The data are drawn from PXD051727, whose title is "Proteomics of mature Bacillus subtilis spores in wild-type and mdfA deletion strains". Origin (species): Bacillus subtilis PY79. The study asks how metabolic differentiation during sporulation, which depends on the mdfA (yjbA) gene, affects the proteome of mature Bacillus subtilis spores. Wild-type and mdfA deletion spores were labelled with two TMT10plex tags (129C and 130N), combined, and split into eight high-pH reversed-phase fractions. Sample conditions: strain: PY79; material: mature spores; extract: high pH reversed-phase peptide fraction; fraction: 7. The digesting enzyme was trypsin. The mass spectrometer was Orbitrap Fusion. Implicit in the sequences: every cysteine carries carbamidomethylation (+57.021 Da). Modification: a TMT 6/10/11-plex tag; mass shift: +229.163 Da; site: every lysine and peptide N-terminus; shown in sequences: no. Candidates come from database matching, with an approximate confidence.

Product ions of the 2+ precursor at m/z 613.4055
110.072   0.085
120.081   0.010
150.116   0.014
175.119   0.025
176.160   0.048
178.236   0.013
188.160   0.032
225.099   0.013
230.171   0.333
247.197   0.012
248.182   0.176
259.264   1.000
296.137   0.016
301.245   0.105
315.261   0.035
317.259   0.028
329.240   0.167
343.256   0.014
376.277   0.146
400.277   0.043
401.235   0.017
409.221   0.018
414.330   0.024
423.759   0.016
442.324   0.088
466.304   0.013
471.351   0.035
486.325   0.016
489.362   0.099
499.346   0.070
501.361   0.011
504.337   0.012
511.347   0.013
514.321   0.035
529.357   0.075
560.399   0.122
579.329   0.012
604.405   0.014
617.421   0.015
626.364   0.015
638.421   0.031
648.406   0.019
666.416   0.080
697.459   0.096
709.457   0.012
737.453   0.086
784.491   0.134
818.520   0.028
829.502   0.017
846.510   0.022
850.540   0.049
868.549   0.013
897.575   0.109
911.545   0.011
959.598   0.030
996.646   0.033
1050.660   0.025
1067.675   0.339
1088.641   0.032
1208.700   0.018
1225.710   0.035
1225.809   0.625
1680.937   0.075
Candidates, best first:
1) VISHALK (0.99)
Mods: only the fixed ones
Formula: C51[13C]8H102N12[15N]2O13
Precursor error: +0.4 ppm
Matched intensity: 52%
Bonds covered: 6 of 6
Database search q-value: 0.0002
Protein: Cyclic-di-AMP phosphodiesterase GdpP (gdpP, P37484)
Species: Bacillus subtilis
Precursor neutral mass: 1224.796 Da
Stretches of unproven order: none
Fragment matches:
110.072   0.085 <immonium H>
120.081   0.010 <?>
150.116   0.014 <?>
175.119   0.025 <?>
176.160   0.048 <?>
178.236   0.013 <?>
188.160   0.032 <?>
225.099   0.013 <?>
230.171   0.333 <cleaved tag>
247.197   0.012 <?>
248.182   0.176 <?>
259.264   1.000 <?>
296.137   0.016 <internal-SHA>
301.245   0.105 <a1>
315.261   0.035 <?>
317.259   0.028 <?>
329.240   0.167 <b1>
343.256   0.014 <?>
376.277   0.146 <y1>
400.277   0.043 <?>
401.235   0.017 <?>
409.221   0.018 <internal-ISHA>
414.330   0.024 <a2>
423.759   0.016 <?>
442.324   0.088 <b2>
466.304   0.013 <?>
471.351   0.035 <y2-H2O>
486.325   0.016 <?>
489.362   0.099 <y2>
499.346   0.070 <?>
501.361   0.011 <a3>
504.337   0.012 <?>
511.347   0.013 <b3-H2O>
514.321   0.035 <?>
529.357   0.075 <b3>
560.399   0.122 <y3>
579.329   0.012 <?>
604.405   0.014 <precursor-H2O(2+)>
617.421   0.015 <?>
626.364   0.015 <?>
638.421   0.031 <a4>
648.406   0.019 <b4-H2O>
666.416   0.080 <b4>
697.459   0.096 <y4>
709.457   0.012 <a5>
737.453   0.086 <b5>
784.491   0.134 <y5>
818.520   0.028 <?>
829.502   0.017 <?>
846.510   0.022 <?>
850.540   0.049 <b6>
868.549   0.013 <?>
897.575   0.109 <y6>
911.545   0.011 <?>
959.598   0.030 <?>
996.646   0.033 <?>
1050.660   0.025 <?>
1067.675   0.339 <?>
1088.641   0.032 <?>
1208.700   0.018 <?>
1225.710   0.035 <?>
1225.809   0.625 <precursor>
1680.937   0.075 <?>